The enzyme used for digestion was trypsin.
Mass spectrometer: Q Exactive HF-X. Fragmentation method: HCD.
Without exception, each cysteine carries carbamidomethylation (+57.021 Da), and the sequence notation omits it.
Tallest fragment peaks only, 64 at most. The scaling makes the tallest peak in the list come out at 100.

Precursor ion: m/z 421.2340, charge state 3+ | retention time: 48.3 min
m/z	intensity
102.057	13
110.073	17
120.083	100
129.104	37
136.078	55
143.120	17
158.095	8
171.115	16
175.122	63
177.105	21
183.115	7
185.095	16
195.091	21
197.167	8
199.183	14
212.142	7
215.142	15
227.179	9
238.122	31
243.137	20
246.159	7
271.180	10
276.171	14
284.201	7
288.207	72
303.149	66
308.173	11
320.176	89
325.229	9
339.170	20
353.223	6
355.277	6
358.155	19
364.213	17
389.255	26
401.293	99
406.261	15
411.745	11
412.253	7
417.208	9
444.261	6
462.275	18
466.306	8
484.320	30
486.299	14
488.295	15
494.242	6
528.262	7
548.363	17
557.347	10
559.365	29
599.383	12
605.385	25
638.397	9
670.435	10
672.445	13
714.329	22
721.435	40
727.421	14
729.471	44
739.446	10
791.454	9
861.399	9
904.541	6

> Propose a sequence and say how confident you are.
YGHLGEGFLLR
How sure: high
Could also be: nothing close

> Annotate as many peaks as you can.
102.057 [E immonium]; 110.073 [H immonium]; 120.083 [F immonium]; 136.078 [Y immonium]; 158.095 [y1-NH3]; 175.122 [y1]; 271.180 [y2-NH3]; 288.207 [y2]; 358.155 [b3]; 401.293 [y3]; 444.261 [y8-NH3++]; 528.262 [b5]; 548.363 [y4]; 605.385 [y5]; 714.329 [b7]; 791.454 [y7]; 861.399 [b8]; 904.541 [y8]
Apparently also in the isolation window: IGLAVTLR (2+, m/z 421.78): 171.115 [b2]; 284.201 [b3]; 389.255 [y3]; 559.365 [y5]; 672.445 [y6]; 729.471 [y7]